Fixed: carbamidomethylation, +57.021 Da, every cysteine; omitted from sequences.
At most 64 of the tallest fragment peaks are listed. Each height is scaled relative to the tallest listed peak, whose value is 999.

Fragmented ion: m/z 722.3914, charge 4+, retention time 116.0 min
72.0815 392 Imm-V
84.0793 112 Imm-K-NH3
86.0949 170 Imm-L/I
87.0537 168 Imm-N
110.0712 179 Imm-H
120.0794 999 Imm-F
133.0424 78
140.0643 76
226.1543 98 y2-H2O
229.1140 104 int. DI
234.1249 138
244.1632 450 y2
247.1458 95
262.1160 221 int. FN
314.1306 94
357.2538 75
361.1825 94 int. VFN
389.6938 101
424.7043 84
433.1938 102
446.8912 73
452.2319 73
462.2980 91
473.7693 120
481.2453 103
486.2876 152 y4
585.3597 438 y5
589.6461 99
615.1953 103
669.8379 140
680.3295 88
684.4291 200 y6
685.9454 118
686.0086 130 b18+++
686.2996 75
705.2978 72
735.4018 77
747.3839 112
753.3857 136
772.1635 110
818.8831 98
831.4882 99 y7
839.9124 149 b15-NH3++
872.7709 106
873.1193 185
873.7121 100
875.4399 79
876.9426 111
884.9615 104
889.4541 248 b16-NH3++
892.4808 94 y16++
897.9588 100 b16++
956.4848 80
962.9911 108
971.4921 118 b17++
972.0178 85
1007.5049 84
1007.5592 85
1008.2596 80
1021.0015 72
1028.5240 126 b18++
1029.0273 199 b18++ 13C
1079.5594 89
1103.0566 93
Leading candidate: K[Carbamyl]VSPWHDIPLHLGDGVFNFVVEIPK
Confidence: 25%
Close rivals: [Carbamyl]-KVSPWHDIPLHLGDGVFNFVVEIPK (confidence 10%)
The fragments leave the site open.
Observed mass: 2885.536 Da

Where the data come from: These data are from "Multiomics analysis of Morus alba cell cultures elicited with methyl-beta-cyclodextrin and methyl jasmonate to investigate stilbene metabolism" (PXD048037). The sample was taken from Morus alba. Sample details: material: suspension culture cells; extract: total protein, phenol extraction, tryptic digest. Enzyme: trypsin. The measurements used 6550 iFunnel Q-TOF LC/MS as the mass spectrometer and CID for fragmentation.